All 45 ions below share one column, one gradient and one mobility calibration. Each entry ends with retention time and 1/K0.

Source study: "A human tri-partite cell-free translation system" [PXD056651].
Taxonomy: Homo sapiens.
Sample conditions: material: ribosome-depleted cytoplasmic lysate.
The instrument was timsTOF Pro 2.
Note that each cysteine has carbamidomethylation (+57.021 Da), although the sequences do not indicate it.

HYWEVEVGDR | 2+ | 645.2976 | 46.0 min | 0.914
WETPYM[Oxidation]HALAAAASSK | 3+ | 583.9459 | 58.6 min | 0.816
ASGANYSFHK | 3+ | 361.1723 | 16.1 min | 0.709
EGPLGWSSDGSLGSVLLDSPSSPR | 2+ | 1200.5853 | 100.2 min | 1.258
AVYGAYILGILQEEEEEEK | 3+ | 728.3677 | 104.3 min | 0.975
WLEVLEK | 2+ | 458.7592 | 67.4 min | 0.778
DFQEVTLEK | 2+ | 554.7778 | 51.2 min | 0.873
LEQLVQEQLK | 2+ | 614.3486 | 50.7 min | 0.906
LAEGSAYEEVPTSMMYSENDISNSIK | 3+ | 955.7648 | 84.5 min | 1.145
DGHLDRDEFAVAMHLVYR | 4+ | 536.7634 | 77.8 min | 0.823
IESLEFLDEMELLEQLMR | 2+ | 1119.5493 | 105.8 min | 1.225
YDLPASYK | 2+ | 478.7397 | 42.8 min | 0.796
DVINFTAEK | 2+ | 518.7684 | 54.4 min | 0.831
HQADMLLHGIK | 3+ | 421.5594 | 39.3 min | 0.750
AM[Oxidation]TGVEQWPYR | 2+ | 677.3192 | 49.7 min | 0.939
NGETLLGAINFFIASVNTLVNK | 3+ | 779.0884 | 107.0 min | 0.979
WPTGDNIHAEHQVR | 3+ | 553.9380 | 29.1 min | 0.838
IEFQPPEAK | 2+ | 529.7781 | 48.3 min | 0.808
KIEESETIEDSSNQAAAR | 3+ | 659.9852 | 25.5 min | 0.893
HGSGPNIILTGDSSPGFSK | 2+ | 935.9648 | 58.4 min | 1.094
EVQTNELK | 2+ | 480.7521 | 17.2 min | 0.808
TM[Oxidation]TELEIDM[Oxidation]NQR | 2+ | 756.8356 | 37.4 min | 0.979
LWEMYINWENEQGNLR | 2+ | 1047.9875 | 96.3 min | 1.157
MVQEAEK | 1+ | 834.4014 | 9.6 min | 1.178
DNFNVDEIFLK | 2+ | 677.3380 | 94.6 min | 0.944
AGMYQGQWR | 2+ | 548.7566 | 36.0 min | 0.837
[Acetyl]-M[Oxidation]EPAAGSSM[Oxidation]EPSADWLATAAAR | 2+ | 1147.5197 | 93.9 min | 1.204
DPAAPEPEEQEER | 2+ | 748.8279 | 23.4 min | 0.967
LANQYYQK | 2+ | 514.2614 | 19.8 min | 0.847
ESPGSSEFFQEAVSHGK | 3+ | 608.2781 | 55.7 min | 0.800
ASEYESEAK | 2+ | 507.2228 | 10.3 min | 0.814
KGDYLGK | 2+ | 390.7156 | 10.2 min | 0.739
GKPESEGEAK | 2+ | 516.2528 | 3.1 min | 0.835
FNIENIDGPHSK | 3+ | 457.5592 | 46.2 min | 0.755
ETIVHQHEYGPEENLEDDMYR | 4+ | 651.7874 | 52.6 min | 0.923
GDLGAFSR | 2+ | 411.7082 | 34.7 min | 0.751
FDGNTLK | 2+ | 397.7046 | 21.3 min | 0.746
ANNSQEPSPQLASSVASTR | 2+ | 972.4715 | 45.2 min | 1.131
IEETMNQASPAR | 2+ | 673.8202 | 24.6 min | 0.916
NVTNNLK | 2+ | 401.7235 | 13.1 min | 0.759
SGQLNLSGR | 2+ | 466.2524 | 25.3 min | 0.780
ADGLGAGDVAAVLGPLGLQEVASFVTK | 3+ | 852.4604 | 105.6 min | 1.122
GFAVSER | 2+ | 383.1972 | 23.6 min | 0.742
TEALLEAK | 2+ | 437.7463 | 32.1 min | 0.776
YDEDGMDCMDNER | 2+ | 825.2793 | 33.3 min | 1.010